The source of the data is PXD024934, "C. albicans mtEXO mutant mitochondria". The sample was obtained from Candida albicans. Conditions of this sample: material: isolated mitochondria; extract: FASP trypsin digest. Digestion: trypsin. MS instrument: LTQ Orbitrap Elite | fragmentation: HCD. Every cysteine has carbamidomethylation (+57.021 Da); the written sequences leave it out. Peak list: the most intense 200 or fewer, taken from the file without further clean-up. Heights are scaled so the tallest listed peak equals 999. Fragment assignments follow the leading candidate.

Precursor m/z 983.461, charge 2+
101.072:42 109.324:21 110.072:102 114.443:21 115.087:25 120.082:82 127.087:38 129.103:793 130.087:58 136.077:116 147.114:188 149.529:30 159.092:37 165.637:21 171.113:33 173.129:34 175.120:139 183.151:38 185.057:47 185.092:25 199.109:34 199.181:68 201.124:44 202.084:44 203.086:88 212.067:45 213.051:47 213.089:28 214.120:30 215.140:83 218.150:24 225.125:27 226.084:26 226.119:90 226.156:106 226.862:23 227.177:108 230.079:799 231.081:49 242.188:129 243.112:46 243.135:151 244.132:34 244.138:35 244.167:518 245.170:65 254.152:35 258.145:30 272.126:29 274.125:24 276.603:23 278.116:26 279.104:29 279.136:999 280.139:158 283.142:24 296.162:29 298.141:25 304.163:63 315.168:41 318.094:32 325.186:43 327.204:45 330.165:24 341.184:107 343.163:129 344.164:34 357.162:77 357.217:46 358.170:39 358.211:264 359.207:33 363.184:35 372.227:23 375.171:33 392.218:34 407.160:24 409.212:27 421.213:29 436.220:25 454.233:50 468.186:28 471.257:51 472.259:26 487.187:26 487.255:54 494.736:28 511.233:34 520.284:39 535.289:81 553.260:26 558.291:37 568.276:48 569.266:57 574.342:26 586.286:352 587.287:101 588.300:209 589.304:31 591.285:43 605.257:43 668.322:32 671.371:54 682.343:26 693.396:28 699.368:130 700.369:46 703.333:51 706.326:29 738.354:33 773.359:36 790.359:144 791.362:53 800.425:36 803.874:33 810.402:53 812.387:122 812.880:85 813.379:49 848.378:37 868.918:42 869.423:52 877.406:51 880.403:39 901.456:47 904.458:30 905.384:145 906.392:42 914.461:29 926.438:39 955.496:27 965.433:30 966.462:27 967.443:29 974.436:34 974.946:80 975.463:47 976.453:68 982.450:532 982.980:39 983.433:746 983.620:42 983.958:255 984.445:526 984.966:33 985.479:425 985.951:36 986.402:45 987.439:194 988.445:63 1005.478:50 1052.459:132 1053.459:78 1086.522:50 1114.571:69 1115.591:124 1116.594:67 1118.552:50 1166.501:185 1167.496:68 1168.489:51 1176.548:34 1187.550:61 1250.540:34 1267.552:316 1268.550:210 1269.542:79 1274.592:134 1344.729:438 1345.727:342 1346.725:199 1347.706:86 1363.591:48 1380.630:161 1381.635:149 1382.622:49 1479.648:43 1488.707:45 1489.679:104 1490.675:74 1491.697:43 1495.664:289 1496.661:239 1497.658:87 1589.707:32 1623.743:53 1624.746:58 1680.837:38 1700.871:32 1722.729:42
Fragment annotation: 147.114 y1, 244.167 y2, 358.211 y3, 487.255 y4, 588.300 y5, 703.333 y6, 790.359 y7, 905.384 y8, 1052.459 y9, 1166.501 y10, 1267.552 y11, 1380.630 y12, 1495.664 y13, 1623.743 y14, 812.387 y14(2+), 868.918 y15(2+), 230.079 b2, 343.163 b3, 471.257 b4, 586.286 b5, 699.368 b6, 800.425 b7, 914.461 b8, 1176.548 b10, 1479.648 b13, 1722.729 b15, 129.103 y1-H2O, 130.087 y1-NH3, 226.156 y2-H2O, 341.184 y3-NH3, 1250.540 y11-NH3, 1363.591 y12-NH3, 803.874 y14-NH3(2+), 212.067 b2-H2O, 213.051 b2-NH3, 454.233 b4-NH3, 568.276 b5-H2O, 569.266 b5-NH3, 682.343 b6-NH3, 202.084 a2, 315.168 a3, 558.291 a5, 671.371 a6, 974.436 parent-H2O(2+), 974.946 parent-NH3(2+), 215.140 internal IT, 242.188 internal LK, 244.132 internal KD, 318.094 internal DSD, 330.165 internal DIT, 357.217 internal LKD, 120.082 imm. F, 231.081 b2+i, 245.170 y2+i, 344.164 b3+i, 472.259 b4+i, 587.287 b5+i, 589.304 y5+i, 700.369 b6+i, 791.362 y7+i, 869.423 y15(2+)+i, 906.392 y8+i, 1053.459 y9+i, 1167.496 y10+i, 1268.550 y11+i, 1381.635 y12+i, 1496.661 y13+i, 1497.658 y13+2i, 1624.746 y14+i
First choice: DNLKDITNFDSDTENPK
Match confidence: 99%
PTMs: none | Molecular formula: C82H128N22O34 | Bond coverage: 15 of 16 | From protein: Peroxisomal hydratase-dehydrogenase-epimerase (FOX2, A0A1D8PJ13) | Taxon: Candida albicans | Precursor neutral mass: 1964.907 Da | Residues the ladder does not order: D1-N2